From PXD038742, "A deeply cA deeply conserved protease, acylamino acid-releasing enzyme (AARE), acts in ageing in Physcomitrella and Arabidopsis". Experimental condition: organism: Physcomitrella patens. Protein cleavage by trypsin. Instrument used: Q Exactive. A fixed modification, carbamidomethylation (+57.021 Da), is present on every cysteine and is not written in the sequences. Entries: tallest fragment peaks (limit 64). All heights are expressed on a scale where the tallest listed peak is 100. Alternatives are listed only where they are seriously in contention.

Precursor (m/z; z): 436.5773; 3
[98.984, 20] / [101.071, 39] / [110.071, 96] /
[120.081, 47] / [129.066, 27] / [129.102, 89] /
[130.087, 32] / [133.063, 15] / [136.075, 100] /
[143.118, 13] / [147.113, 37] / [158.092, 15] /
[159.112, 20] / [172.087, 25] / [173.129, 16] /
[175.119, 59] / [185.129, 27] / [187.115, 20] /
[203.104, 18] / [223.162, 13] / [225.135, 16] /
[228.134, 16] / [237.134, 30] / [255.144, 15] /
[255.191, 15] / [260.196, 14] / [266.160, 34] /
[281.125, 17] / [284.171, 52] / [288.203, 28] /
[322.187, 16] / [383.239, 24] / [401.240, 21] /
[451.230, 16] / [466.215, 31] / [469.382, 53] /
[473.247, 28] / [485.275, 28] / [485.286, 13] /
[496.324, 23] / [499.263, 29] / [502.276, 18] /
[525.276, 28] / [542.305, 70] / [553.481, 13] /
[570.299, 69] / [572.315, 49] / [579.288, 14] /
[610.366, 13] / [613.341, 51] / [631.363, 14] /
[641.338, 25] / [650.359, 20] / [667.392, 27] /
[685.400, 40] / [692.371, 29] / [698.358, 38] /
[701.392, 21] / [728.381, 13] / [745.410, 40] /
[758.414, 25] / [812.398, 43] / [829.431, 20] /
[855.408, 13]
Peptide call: GGIRDAAGNLVHK - high, 99%
Mods: none
Calculated monoisotopic mass: 1306.7106 Da
Mass error: -0.4 ppm
Share of listed intensity explained: 41%
Bonds covered: 9 of 12
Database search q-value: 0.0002
Measured neutral mass: 1306.710 Da
Residues the ladder does not order: G1-I3, R4-D5
Fragment assignments:
immonium H 110.071
y1-H2O 129.102
y1-NH3 130.087
y1 147.113
b3 228.134
y2-H2O 266.160
y2 284.171
y3 383.239
y4 496.324
b5 499.263
a6 542.305
b6 570.299
y5 610.366
a7 613.341
b7 641.338
y6-NH3 650.359
y6 667.392
b8 698.358
b9 812.398